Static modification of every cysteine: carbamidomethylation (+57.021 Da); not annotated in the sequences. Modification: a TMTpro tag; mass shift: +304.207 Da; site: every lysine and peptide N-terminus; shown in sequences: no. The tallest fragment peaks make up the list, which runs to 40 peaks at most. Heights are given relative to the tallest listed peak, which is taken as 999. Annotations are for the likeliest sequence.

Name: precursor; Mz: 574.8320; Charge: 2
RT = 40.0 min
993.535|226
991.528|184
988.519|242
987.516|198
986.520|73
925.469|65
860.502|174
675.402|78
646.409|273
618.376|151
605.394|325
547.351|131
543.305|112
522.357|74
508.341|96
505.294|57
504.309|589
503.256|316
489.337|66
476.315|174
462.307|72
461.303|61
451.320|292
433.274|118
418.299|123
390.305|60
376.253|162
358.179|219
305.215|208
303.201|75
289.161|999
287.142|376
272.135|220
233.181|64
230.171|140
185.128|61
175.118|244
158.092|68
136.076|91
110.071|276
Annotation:
| m/z | ion |
|---|---|
| 289.161 | y2 |
| 503.256 | y4 |
| 646.409 | b3 |
| 175.118 | y1 |
| 272.135 | y2-NH3 |
| 305.215 | whole tag |
| 860.502 | b5 |
| 418.299 | b1 |
| 158.092 | y1-NH3 |
| 390.305 | a1 |
Best candidate: LLDVDNR
ID confidence: probable, 95%
Modifications: only the fixed ones; Elemental formula: C43[13C]7H86N12[15N]2O16; Calculated mass: 1147.6522 Da; Precursor error: -2.4 ppm; Explained intensity: 36%; Bond coverage: 4 of 6; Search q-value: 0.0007; Organism: Homo sapiens; Observed mass: 1147.649 Da

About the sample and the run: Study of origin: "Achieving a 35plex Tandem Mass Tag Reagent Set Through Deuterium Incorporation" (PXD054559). The material is from Homo sapiens. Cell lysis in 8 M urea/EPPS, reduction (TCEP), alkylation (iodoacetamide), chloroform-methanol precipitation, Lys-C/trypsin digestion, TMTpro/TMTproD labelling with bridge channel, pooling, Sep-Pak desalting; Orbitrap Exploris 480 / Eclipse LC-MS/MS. Experimental condition: material: cells. Protein cleavage by trypsin. Fragmentation by HCD.